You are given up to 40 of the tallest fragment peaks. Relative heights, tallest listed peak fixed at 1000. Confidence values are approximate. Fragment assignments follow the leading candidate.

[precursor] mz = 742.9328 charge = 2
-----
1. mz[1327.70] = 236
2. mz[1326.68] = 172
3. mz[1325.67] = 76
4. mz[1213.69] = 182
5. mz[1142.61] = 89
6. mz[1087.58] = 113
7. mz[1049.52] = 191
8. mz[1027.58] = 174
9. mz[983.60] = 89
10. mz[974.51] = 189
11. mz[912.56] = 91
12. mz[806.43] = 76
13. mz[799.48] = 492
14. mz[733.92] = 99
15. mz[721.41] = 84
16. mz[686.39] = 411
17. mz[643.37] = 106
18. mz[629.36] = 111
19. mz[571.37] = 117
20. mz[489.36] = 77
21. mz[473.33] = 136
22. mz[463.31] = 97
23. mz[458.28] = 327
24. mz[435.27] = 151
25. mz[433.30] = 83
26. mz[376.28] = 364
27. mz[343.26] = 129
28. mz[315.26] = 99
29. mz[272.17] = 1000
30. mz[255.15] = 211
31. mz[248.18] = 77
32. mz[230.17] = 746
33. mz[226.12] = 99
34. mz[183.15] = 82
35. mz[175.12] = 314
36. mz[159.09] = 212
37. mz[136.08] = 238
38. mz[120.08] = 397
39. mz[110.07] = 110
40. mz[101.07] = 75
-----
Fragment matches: {"y1 +R": 175.12, "y2 +P": 272.17, "y6": 686.39, "y9 +LLD": 1027.58, "y10 +D": 1142.61, "b1 +[+229.1629]-L": 343.26, "b2 +D": 458.28, "b3 +L": 571.37, "b5 +LD": 799.48, "b6 +L": 912.56, "b7 +A": 983.60, "b9 +TE": 1213.69, "y2-NH3": 255.15, "a1": 315.26, "cleaved tag": 230.17}
What it could be: {"[+229.1629]-LDLLDLATEPR": "99%"}
Elemental formula: C63[13C]4H114N15[15N]O21 | Matched intensity: 55% | Bond coverage: 8 of 10 | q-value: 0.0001 | From protein: Beta-1,4 N-acetylgalactosaminyltransferase 1 (B4galnt1, Q10468) | Residues: 49-59 | Organism: Rattus norvegicus | Precursor neutral mass: 1483.851 Da | Order not shown by the fragments: L4-D5, T8-E9

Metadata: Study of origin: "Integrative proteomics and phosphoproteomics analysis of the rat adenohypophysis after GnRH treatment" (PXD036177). Sample from Rattus norvegicus. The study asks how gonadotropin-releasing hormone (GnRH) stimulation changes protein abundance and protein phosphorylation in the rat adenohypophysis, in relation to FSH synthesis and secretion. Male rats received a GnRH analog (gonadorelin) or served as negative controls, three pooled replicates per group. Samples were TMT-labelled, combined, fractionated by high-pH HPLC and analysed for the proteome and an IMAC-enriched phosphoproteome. Protease: trypsin. Mass spectrometer Q Exactive HF, fragmentation HCD.